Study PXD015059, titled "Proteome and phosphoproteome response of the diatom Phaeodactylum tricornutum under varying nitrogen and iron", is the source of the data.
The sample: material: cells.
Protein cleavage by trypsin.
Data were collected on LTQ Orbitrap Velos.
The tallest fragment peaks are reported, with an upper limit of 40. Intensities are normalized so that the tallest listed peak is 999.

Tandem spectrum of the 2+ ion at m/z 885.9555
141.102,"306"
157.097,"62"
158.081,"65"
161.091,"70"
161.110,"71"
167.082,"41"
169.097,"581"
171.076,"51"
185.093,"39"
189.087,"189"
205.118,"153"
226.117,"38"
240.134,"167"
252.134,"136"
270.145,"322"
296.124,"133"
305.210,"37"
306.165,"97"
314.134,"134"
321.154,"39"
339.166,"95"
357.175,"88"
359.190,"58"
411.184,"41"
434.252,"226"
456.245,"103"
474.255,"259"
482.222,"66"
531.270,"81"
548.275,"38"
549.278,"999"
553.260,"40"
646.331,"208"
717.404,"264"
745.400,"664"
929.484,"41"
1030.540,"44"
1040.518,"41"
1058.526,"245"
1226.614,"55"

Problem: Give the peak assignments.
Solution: y2 at 205.12, y3 at 306.17, y5 at 474.26, b1 at 434.25, b2 at 549.28, b3 at 646.33, b4 at 745.40, b6 at 929.48, b7 at 1058.53, b9 at 1226.61, y4-H2O at 359.19, y5-H2O at 456.25, b2-H2O at 531.27, b7-H2O at 1040.52, a4 at 717.40, internal PA-CO at 141.10, internal PS-CO at 157.10, internal TS-CO at 161.09, internal PS-H2O at 167.08, internal PA at 169.10, internal TS-H2O at 171.08, internal PS at 185.09, internal TS at 189.09, internal PAA at 240.13, internal PAT-H2O at 252.13, internal PAT at 270.15, internal PSE-H2O at 296.12, internal PSE at 314.13, internal PATS at 357.18, internal PSEP at 411.18, internal PSEPA at 482.22, internal PSEPAA at 553.26, intact tag at 305.21

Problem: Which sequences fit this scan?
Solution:
1. [iTRAQ8plex]-EDPVPSEPAAPATSV, very strong